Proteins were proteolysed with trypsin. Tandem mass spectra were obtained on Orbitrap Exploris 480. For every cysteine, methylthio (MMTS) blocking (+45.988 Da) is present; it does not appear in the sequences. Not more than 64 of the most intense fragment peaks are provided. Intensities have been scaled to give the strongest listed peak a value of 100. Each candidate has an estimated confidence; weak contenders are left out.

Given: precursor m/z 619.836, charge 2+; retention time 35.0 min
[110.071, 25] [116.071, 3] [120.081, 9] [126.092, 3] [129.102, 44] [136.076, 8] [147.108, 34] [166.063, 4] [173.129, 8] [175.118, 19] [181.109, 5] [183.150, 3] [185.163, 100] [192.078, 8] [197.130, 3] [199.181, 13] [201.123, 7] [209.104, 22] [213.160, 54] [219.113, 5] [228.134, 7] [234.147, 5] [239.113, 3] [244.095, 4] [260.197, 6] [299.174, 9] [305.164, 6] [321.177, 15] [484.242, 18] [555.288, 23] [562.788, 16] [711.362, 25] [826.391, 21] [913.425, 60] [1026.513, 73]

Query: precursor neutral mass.
1237.657 Da, found by subtracting 1.00728 from the m/z and multiplying the difference by 2.

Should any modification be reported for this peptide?
No, none to report.

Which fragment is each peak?
| m/z | ion |
|---|---|
| 234.147 | y2 +SK |
| 321.177 | y3 +S |
| 484.242 | y4 +Y |
| 555.288 | y5 +A |
| 711.362 | y7 +GV |
| 826.391 | y8 +D |
| 913.425 | y9 +S |
| 1026.513 | y10 +L |
| 213.160 | b2 +LV |
| 129.102 | y1-H2O |
| 185.163 | a2 |
| 173.129 | internal-LS-CO |
| 201.123 | internal-LS |
| 228.134 | internal-GVA |
| 136.076 | immonium Y |

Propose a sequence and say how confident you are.
* LVLSDGVAYSSK (confidence 0.99)

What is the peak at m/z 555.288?
It is y5 at m/z 555.288: the last 5 residues (AYSSK), charge 1+.